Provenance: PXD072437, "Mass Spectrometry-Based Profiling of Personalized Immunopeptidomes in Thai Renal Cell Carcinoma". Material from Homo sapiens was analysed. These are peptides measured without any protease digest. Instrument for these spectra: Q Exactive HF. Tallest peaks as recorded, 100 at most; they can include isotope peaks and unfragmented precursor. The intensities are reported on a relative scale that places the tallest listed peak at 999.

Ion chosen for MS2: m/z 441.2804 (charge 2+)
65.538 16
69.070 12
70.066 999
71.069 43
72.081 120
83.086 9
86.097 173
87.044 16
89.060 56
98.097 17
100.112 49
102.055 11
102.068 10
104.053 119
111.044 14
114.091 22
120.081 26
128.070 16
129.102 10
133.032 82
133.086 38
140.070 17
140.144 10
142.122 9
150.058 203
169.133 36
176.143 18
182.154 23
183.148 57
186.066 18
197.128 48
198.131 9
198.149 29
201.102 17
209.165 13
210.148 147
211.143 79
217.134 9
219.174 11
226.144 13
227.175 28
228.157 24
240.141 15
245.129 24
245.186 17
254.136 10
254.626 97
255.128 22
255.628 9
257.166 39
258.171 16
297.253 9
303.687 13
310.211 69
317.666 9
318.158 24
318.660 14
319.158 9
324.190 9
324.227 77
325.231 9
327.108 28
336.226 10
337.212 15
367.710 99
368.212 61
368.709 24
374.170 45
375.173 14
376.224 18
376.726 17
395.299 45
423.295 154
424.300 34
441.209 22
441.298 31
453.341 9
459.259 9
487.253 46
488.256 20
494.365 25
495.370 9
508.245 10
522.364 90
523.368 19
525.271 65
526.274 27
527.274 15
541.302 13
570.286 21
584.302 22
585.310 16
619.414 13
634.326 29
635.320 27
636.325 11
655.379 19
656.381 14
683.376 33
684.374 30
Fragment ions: 150.058 is y1, 459.259 is y4, 197.128 is b2, 310.211 is b3, 423.295 is b4, 522.364 is b5, 619.414 is b6, 245.129 is y2-H2O, 169.133 is a2, 395.299 is a4, 494.365 is a5, 183.148 is internal-PI-CO, 211.143 is internal-PI, 227.175 is internal-II, 324.227 is internal-PII, 70.066 is imm P, 72.081 is imm V, 86.097 is imm L/I, 104.053 is imm M, 71.069 is imm P isotope, 198.131 is b2 isotope, 325.231 is internal-PII isotope, 424.300 is b4 isotope, 495.370 is a5 isotope, 523.368 is b5 isotope
Putative peptide: VPIIVPIM (prob. 99%)
Calculated monoisotopic mass: 880.5456 Da
Mass error: +0.7 ppm
Backbone bonds with an ion: 6 of 7
Observed mass: 880.546 Da
Residues whose order the peaks leave open: V1-P2